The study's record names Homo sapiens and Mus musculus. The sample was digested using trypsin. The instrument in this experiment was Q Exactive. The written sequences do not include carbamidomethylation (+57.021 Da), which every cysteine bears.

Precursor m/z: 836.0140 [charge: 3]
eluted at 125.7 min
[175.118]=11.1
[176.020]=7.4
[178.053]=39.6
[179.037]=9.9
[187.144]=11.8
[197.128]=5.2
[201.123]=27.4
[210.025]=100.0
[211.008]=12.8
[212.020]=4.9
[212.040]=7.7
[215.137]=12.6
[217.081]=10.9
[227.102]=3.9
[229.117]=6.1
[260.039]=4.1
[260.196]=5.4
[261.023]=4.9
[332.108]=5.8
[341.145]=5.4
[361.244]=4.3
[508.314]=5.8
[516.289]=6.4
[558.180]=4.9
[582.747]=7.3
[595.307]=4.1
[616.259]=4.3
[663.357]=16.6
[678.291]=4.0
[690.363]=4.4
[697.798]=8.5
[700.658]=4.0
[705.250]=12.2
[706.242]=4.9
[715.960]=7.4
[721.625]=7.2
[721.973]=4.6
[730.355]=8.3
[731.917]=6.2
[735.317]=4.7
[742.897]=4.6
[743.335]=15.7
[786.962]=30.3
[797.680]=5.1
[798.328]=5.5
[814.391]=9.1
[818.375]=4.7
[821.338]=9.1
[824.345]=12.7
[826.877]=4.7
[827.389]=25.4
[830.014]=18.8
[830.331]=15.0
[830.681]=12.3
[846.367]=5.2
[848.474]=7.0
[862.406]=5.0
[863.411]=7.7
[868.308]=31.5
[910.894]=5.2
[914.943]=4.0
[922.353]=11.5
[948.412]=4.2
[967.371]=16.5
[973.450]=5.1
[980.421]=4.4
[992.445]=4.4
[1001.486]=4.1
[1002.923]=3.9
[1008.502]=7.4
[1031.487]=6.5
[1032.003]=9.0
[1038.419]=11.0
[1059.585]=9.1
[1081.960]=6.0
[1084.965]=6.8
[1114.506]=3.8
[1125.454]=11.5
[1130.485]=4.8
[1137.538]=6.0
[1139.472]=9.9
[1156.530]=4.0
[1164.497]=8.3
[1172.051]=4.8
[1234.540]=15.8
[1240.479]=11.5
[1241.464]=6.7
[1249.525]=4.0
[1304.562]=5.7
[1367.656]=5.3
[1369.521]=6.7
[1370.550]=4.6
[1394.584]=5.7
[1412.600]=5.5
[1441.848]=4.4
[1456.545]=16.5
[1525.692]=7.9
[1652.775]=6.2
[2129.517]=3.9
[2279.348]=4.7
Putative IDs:
- DIDDDLEGEVTEECGKFGAVNR with a calcium ion in place of two protons (+37.947 Da); the site is not settled | 40%
- another sequence or form | 60%
Observed mass: 2505.020 Da
Peak assignments: {"a2": 201.123, "parent-18(3+)": 830.014, "y6": 663.357, "parent-17(3+)": 830.331, "b16(2+)": 922.353, "y1": 175.118, "y20(2+)": 1139.472, "y9": 1008.502, "y8": 848.474, "b12": 1369.521, "y5": 516.289, "y15": 1652.775, "b2": 229.117, "y19(2+)": 1081.960, "y10": 1137.538, "y12": 1367.656, "y15(2+)": 826.877, "y15-17(2+)": 818.375}